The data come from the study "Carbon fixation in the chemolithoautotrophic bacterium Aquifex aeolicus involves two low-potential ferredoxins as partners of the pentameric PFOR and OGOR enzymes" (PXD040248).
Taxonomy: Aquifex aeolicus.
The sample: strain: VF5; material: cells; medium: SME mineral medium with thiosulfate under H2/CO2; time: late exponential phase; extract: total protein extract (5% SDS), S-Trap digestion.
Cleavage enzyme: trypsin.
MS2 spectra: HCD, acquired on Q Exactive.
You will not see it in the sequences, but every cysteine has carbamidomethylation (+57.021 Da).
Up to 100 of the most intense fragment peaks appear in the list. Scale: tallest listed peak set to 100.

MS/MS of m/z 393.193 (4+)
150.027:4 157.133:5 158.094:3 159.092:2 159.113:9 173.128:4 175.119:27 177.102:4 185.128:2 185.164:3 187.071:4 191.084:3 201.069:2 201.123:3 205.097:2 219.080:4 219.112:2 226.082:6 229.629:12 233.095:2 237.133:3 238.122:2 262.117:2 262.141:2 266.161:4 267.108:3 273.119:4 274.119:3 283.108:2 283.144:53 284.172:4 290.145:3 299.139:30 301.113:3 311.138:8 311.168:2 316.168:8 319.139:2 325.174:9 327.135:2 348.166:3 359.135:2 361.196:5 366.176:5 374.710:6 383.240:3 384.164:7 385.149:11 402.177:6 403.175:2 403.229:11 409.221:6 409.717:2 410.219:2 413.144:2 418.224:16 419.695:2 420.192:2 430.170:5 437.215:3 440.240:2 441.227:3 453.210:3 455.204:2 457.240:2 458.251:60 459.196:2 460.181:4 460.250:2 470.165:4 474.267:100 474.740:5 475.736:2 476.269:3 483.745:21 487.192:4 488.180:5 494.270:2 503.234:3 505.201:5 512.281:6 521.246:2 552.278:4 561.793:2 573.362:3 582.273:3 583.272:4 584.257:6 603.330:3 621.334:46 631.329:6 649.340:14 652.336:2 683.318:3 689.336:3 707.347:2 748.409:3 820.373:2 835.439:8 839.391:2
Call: ENGFGVMSVHEVHK (firm, 99%)
Modified residues: none
Elemental formula: C68H104N20O21S
Calculated monoisotopic mass: 1568.7406 Da
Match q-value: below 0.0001
Protein match: DUF302 domain-containing protein (aq_598, O66857)
Residues: 27-40
Neutral mass: 1568.743 Da
Order not shown by the fragments: E1-G3, H13-K14
Fragment ions:
ion	m/z
b2-H2O	226.08
GFG internal	262.12
y2-H2O	266.16
a3	273.12
y2	284.17
b3	301.11
y5-H2O++	316.17
NGF internal	319.14
y5++	325.17
VHE-H2O internal	348.17
VHE internal	366.18
y6++	374.71
y3	383.24
y7-H2O++	409.22
y7++	418.22
b4-H2O	430.17
SVHE internal	453.21
MSVH internal	455.20
y8-H2O++	474.74
y8++	483.75
b5-H2O	487.19
b5-NH3	488.18
y4-H2O	494.27
HEVH internal	503.23
b5	505.20
y4	512.28
y10++	561.79
y5-H2O	631.33
y5	649.34
y6	748.41
y7	835.44